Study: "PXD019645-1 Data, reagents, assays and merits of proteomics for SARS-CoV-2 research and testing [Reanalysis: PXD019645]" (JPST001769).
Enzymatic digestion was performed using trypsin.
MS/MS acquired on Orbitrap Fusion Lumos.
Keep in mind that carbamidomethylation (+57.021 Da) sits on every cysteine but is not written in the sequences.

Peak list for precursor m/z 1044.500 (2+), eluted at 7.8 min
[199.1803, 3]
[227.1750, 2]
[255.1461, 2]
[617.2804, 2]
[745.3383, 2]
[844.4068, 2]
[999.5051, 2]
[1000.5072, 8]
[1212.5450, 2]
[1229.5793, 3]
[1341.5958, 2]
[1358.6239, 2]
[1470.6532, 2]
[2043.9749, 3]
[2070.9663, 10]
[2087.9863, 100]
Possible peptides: {"ILTSWEENDRVQCAGGPR": 0.90}
Modifications: only the fixed ones | Theoretical neutral mass: 2086.9854 Da | Share of listed intensity explained: 88% | Observed mass: 2086.985 Da | Order not shown by the fragments: T3-E6, N8-D9, C13-R18
Peak labels: 199.1803: a2+, 227.1750: b2+, 255.1461: y2-NH3+, 617.2804: y6+, 745.3383: y7+, 844.4068: y8+, 1000.5072: y9+, 1212.5450: y11-NH3+, 1229.5793: y11+, 1341.5958: y12-NH3+, 1358.6239: y12+, 2087.9863: parent+